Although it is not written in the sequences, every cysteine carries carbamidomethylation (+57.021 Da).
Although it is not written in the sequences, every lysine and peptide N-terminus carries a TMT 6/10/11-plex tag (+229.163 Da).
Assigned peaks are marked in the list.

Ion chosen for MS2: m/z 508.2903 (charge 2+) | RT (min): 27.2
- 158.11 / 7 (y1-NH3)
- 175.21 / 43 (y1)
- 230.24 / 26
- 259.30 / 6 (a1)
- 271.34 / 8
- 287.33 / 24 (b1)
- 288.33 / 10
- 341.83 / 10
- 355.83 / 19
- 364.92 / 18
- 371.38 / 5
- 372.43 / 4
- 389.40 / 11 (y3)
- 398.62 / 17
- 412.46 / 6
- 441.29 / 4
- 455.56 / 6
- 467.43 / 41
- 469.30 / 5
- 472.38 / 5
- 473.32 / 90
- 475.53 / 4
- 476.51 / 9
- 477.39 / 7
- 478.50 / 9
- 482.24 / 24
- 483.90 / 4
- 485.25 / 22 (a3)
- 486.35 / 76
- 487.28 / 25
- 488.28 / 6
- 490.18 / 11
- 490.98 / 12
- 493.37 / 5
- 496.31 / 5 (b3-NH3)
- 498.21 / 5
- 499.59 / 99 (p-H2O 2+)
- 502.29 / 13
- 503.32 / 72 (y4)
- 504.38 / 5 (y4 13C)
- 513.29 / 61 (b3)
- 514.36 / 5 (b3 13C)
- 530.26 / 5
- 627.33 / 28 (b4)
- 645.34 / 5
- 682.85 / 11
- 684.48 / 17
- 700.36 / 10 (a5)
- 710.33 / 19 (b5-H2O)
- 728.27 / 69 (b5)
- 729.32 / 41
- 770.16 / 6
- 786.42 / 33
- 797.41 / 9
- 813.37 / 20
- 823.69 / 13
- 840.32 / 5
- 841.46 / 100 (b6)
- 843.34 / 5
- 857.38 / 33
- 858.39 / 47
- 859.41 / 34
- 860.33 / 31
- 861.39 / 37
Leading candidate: GPENTLR 0.98
Mods: only the fixed ones
Monoisotopic mass: 1014.5661 Da
Precursor mass error: -0.1 ppm
Matched intensity: 41%
Bonds covered: 5 of 6
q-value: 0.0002
From protein: E3 ubiquitin-protein ligase MYCBP2 (Mycbp2, Q7TPH6)
Position in protein: 3928-3934
Taxon: Mus musculus
Observed mass: 1014.566 Da
Stretches of unproven order: P2-E3

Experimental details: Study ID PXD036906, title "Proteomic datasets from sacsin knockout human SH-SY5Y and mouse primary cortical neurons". Organism of origin: Mus musculus. Proteolysis was carried out with trypsin. These are CID spectra. MS2 resolution: low (0.5 m/z tolerance).